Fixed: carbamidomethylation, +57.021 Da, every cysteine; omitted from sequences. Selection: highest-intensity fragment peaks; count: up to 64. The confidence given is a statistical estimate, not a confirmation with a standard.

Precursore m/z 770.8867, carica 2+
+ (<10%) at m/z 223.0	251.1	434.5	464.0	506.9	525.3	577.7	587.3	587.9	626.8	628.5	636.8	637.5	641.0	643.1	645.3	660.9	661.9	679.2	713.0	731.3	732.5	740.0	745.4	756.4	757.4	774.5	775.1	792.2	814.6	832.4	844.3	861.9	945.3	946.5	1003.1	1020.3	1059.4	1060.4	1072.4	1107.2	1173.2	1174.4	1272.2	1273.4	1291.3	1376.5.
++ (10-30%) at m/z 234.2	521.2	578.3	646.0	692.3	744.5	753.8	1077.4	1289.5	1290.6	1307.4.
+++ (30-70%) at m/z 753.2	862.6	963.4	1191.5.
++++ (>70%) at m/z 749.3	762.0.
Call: SYVNNTLGNGSTVSK
Certainty: 99%
Intensity explained: 64%
Bonds covered: 9 of 14
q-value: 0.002
Protein: Oligopeptide ABC transporter, substrate binding protein (oppA, F9UN51)
Protein's organism: Lactiplantibacillus plantarum
Precursor neutral mass: 1539.759 Da
Peak labels:
a2: 223.0
y2: 234.2
b2: 251.1
b4: 464.0
y5: 521.2
y6 or b5: 578.3
y13(2+): 646.0
b6: 679.2
y7: 692.3
y8-H2O: 731.3
y8: 749.3
p-H2O(2+): 762.0
b7: 792.2
b8-NH3: 832.4
y9-H2O: 844.3
y9: 862.6
b9-H2O: 945.3
y10: 963.4
b10: 1020.3
y11-H2O: 1059.4
y11-NH3: 1060.4
y11: 1077.4
y12-NH3: 1174.4
y12: 1191.5
b13-H2O: 1289.5
b14-H2O: 1376.5

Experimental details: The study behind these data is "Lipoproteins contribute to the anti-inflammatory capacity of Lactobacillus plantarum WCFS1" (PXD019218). Taxon: Lactiplantibacillus plantarum WCFS1. Digested with trypsin. The instrument was LTQ Orbitrap, and the fragmentation method was CID. Fragment tolerance: 0.5 m/z.